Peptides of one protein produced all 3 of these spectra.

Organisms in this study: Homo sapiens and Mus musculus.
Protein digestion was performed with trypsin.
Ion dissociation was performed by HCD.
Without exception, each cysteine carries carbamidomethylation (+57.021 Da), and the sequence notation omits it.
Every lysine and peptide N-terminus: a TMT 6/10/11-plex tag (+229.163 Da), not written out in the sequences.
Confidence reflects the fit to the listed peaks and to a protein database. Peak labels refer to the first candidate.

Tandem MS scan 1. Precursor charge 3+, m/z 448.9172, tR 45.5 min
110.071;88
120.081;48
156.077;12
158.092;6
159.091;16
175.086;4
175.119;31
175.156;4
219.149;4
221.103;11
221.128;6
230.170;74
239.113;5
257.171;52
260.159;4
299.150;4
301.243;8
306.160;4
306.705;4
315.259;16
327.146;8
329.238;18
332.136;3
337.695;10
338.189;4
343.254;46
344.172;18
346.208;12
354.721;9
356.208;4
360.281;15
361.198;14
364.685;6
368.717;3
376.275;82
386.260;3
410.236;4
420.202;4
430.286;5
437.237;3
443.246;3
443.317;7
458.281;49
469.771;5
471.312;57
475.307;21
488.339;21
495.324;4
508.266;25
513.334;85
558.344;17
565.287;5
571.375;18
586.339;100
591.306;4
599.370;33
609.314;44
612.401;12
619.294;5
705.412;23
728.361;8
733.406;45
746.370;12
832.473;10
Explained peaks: 175.119 (y1 +R); 361.198 (y2 +W); 508.266 (y3 +F); 609.314 (y4 +T); 746.370 (y5 +H); 343.254 (b1 +L); 471.312 (b2 +Q); 599.370 (b3 +Q); 368.717 (b4++ +H); 158.092 (y1-NH3); 344.172 (y2-NH3); 591.306 (y4-H2O); 728.361 (y5-H2O); 364.685 (y5-H2O++); 410.236 (b5-H2O++); 315.259 (a1); 443.317 (a2); 571.375 (a3); 443.246 (parent-NH3+++); 110.071 (Imm-H); 120.081 (Imm-F); 159.091 (Imm-W); 230.170 (whole tag)
Plausible peptides:
1. LQQHTFWR, 0.99
Apparently also in the isolation window: VEQFVHK, charge 3, m/z 448.94; its peaks: 376.275 (y1); 458.281 (b2); 513.334 (y2); 586.339 (b3); 612.401 (y3); 733.406 (b4); 832.473 (b5)

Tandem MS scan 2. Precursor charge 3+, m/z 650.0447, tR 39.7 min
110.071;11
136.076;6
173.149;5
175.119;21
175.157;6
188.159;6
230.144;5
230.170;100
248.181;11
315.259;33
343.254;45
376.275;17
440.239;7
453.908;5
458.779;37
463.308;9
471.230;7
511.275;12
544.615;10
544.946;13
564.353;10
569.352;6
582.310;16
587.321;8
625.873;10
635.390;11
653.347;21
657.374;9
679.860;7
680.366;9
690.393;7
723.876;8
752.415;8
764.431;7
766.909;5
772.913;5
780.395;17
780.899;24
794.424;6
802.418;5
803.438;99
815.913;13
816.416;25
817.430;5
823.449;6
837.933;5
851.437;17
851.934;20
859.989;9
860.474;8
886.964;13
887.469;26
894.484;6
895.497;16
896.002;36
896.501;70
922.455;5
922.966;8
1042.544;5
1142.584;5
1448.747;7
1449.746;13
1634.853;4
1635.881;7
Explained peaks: 376.275 (y1 +K); 463.308 (y2 +S); 564.353 (y3 +T); 635.390 (y4 +A); 764.431 (y5 +E); 625.873 (y7++ +KE); 690.393 (y8++ +E); 803.438 (y10++ +PE); 343.254 (b1 +L); 569.352 (b3 +PE); 657.374 (b7++); 794.424 (y10-H2O++); 315.259 (a1); 230.170 (whole tag)
Plausible peptides:
1. LPEEKEEATSK, 0.99

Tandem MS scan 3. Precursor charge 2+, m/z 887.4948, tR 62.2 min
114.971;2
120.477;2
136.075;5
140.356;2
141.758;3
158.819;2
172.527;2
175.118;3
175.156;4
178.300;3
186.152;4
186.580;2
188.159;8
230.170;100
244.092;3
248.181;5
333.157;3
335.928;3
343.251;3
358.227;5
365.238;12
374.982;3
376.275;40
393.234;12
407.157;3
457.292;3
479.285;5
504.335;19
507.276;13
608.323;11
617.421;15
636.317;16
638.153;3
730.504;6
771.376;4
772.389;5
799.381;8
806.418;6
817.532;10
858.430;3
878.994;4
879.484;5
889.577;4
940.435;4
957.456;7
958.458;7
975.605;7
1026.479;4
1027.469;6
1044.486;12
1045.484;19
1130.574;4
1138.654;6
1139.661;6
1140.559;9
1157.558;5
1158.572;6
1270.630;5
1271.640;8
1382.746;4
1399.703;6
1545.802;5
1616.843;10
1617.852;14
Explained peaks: 376.275 (y1 +K); 504.335 (y2 +Q); 617.421 (y3 +L); 730.504 (y4 +L); 817.532 (y5 +S); 975.605 (y7 +SA); 1138.654 (y8 +Y); 393.234 (b1 +Y); 507.276 (b2 +N); 636.317 (b3 +E); 799.381 (b4 +Y); 957.456 (b6 +SA); 1044.486 (b7 +S); 1157.558 (b8 +L); 1270.630 (b9 +L); 940.435 (b6-NH3); 1026.479 (b7-H2O); 1027.469 (b7-NH3); 1140.559 (b8-NH3); 365.238 (a1); 479.285 (a2); 608.323 (a3); 878.994 (parent-NH3++); 244.092 (internal NE); 407.157 (internal NEY); 136.075 (Imm-Y); 230.170 (whole tag); 958.458 (b6 iso1); 1139.661 (y8 iso1); 1271.640 (b9 iso1)
Plausible peptides:
1. YNEYSASLLQK, 0.99

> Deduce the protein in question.
HEAT repeat-containing protein 1 (Heatr1, G3X9B1, Mus musculus).